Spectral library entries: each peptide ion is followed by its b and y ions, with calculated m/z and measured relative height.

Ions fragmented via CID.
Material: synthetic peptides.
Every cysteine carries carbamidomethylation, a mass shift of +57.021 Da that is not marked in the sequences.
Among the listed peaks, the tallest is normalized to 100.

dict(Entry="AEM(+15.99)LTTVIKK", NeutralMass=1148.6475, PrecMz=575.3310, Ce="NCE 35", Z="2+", ions=[(201.087,8.54,"b2"),(275.208,15.87,"y2"),(345.231,0.68,"y6^2+"),(348.122,17.43,"b3"),(388.292,11.00,"y3"),(401.773,0.49,"y7^2+"),(461.206,5.44,"b4"),(475.291,100.00,"y8^2+"),(487.360,9.20,"y4"),(502.278,1.71,"b9^2+"),(539.812,12.82,"y9^2+"),(562.254,7.01,"b5"),(588.408,20.65,"y5"),(663.302,1.92,"b6"),(689.456,54.35,"y6"),(762.370,6.16,"b7"),(802.540,46.00,"y7"),(875.454,9.83,"b8"),(949.575,26.42,"y8"),(1003.549,1.66,"b9"),(1078.618,0.20,"y9")])

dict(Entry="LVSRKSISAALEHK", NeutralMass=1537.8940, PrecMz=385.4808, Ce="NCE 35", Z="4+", ions=[(138.410,0.08,"y3^3+"),(142.589,1.25,"y2^2+"),(147.113,1.63,"y1"),(176.104,0.04,"y4^3+"),(195.467,0.30,"b5^3+"),(207.111,0.32,"y3^2+"),(213.160,7.20,"b2"),(228.650,0.31,"b4^2+"),(252.473,0.09,"y7^3+"),(262.173,0.89,"b7^3+"),(263.653,4.64,"y4^2+"),(284.172,4.07,"y2"),(290.168,0.85,"y8^3+"),(291.184,0.30,"b8^3+"),(292.698,1.37,"b5^2+"),(299.171,3.74,"y5^2+"),(300.192,0.53,"b3"),(314.863,0.79,"b9^3+"),(319.178,0.67,"y9^3+"),(334.690,1.05,"y6^2+"),(336.214,2.30,"b6^2+"),(338.542,0.86,"b10^3+"),(378.206,3.96,"y7^2+"),(413.214,5.52,"y3"),(419.250,0.79,"b12^3+"),(434.748,2.29,"y8^2+"),(436.272,1.37,"b8^2+"),(442.921,100.00,"y12^3+"),(456.293,1.09,"b4"),(464.937,4.33,"b13^3+"),(471.790,5.82,"b9^2+"),(475.944,42.46,"y13^3+"),(478.264,3.81,"y9^2+"),(526.298,7.89,"y4"),(542.311,0.37,"y10^2+"),(563.851,1.85,"b11^2+"),(584.388,1.18,"b5"),(597.336,2.70,"y5"),(620.362,0.08,"y11^2+"),(628.372,2.42,"b12^2+"),(663.878,0.12,"y12^2+"),(668.373,1.04,"y6"),(671.420,0.43,"b6"),(696.902,0.01,"b13^2+"),(713.412,0.18,"y13^2+"),(755.405,1.62,"y7"),(784.504,0.53,"b7"),(868.489,0.05,"y8"),(942.573,0.01,"b9"),(955.521,0.02,"y9")])

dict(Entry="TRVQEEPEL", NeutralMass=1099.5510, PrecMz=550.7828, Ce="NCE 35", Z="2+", ions=[(243.145,3.13,"b4^2+"),(258.156,4.29,"b2"),(261.145,1.98,"y2"),(307.666,0.03,"b5^2+"),(357.224,2.25,"b3"),(358.197,78.12,"y3"),(372.188,0.46,"b6^2+"),(420.714,6.34,"b7^2+"),(485.235,58.25,"b8^2+"),(485.283,58.25,"b4"),(487.240,9.97,"y4"),(500.259,0.18,"y8^2+"),(614.326,15.16,"b5"),(616.282,4.83,"y5"),(743.368,100.00,"b6"),(744.341,27.91,"y6"),(840.421,2.69,"b7"),(843.409,5.89,"y7"),(969.464,12.95,"b8")])

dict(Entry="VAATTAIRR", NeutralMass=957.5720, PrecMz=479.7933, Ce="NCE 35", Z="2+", ions=[(171.113,34.18,"b2"),(175.119,71.58,"y1"),(242.150,16.11,"b3"),(258.174,4.71,"y4^2+"),(308.698,12.98,"y5^2+"),(331.220,11.36,"y2"),(343.198,7.51,"b4"),(359.222,23.47,"y6^2+"),(392.737,3.18,"b8^2+"),(394.741,73.00,"y7^2+"),(430.259,64.65,"y8^2+"),(444.245,31.15,"b5"),(444.304,31.15,"y3"),(515.282,23.89,"b6"),(515.341,23.89,"y4"),(616.389,29.88,"y5"),(628.366,3.01,"b7"),(717.437,18.49,"y6"),(784.468,100.00,"b8"),(788.474,14.50,"y7"),(859.511,3.92,"y8")])

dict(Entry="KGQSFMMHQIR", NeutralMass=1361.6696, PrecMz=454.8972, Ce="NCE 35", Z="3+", ions=[(175.119,10.01,"y1"),(186.124,0.87,"b2"),(201.111,3.00,"b4^2+"),(274.645,1.41,"b5^2+"),(277.164,20.89,"y4^2+"),(288.203,16.75,"y2"),(314.182,1.04,"b3"),(340.165,2.62,"b6^2+"),(342.684,11.88,"y5^2+"),(401.214,3.21,"b4"),(405.685,2.24,"b7^2+"),(408.204,9.16,"y6^2+"),(416.262,38.28,"y3"),(474.215,10.11,"b8^2+"),(481.739,6.63,"y7^2+"),(525.255,13.90,"y8^2+"),(538.244,11.30,"b9^2+"),(548.283,8.77,"b5"),(553.320,40.38,"y4"),(589.284,11.25,"y9^2+"),(594.786,5.37,"b10^2+"),(617.795,100.00,"y10^2+"),(679.323,14.78,"b6"),(684.361,15.61,"y5"),(810.364,10.58,"b7"),(815.401,4.13,"y6"),(947.423,1.40,"b8"),(962.470,2.64,"y7"),(1049.502,1.75,"y8")])